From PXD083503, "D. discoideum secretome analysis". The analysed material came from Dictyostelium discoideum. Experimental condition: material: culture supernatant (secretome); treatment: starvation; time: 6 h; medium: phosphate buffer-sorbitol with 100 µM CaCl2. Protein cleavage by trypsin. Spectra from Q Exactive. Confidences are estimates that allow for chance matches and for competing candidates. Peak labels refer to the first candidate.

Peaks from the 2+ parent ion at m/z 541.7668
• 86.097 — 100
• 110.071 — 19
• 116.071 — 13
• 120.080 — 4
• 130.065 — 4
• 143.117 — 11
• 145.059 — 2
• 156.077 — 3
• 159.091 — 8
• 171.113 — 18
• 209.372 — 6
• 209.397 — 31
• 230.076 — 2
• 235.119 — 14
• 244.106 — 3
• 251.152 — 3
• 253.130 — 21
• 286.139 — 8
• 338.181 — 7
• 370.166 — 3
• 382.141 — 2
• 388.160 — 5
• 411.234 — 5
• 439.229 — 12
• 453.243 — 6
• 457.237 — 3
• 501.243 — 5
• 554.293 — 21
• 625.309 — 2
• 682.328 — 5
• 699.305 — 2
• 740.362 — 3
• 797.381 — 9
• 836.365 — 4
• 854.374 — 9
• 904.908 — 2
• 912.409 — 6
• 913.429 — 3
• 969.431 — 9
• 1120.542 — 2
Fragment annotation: imm(L/I) at 86.10 | imm(H) at 110.07 | y1 at 116.07 | a2 at 143.12 | imm(W) at 159.09 | b2 at 171.11 | internal GDG at 230.08 | y2-H2O at 235.12 | internal GW at 244.11 | y2 at 253.13 | b3 at 286.14 | internal SIH at 338.18 | internal TSIH at 439.23 | y4 at 453.24 | y5 at 554.29 | b7-H2O at 699.31 | y6 at 740.36 | y7 at 797.38 | y8 at 912.41 | y9 at 969.43
Ranking:
* LGDGWTSIHP, probability 99%
Mods: none | Calculated monoisotopic mass: 1081.5193 Da | Mass error: -0.2 ppm | Cleavages seen: 8 of 9 | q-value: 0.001 | Organism: Dictyostelium discoideum | Stretches of unproven order: S7-I8